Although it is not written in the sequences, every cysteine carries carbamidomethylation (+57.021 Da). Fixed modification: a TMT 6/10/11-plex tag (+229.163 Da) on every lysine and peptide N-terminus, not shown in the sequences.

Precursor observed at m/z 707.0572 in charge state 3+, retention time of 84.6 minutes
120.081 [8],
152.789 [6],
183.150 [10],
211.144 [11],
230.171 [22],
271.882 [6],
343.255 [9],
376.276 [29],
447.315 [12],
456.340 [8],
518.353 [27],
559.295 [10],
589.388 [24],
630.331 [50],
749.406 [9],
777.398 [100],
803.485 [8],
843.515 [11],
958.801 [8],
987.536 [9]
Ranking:
- AEEAFPLESLDVAAAK [very high, 99%]
Calculated mass: 2118.1614 Da
Error: -5.5 ppm
Matched intensity: 87%
Bonds covered: 9 of 15
From protein: ATP synthase F(1) complex subunit delta, mitochondrial (atp5f1d, Q6P1J5)
Residues: 107-122
Species: Danio rerio
Cleavage: one end was not made by the enzyme
Fragment matches:
| m/z | ion |
|---|---|
| 376.276 | y1 |
| 447.315 | y2 |
| 518.353 | y3 |
| 589.388 | y4 |
| 803.485 | y6 |
| 559.295 | b3 |
| 630.331 | b4 |
| 777.398 | b5 |
| 987.536 | b7 |
| 749.406 | a5 |
| 183.150 | int PL-CO |
| 211.144 | int PL |
| 120.081 | immonium F |
| 230.171 | tag ion |

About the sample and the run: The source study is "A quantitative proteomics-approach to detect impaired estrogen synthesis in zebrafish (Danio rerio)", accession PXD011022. The material is from Danio rerio. Conditions of this sample: material: testis; time: 21 days exposure. The proteins had been digested by trypsin. Tandem mass spectra were obtained on Q Exactive.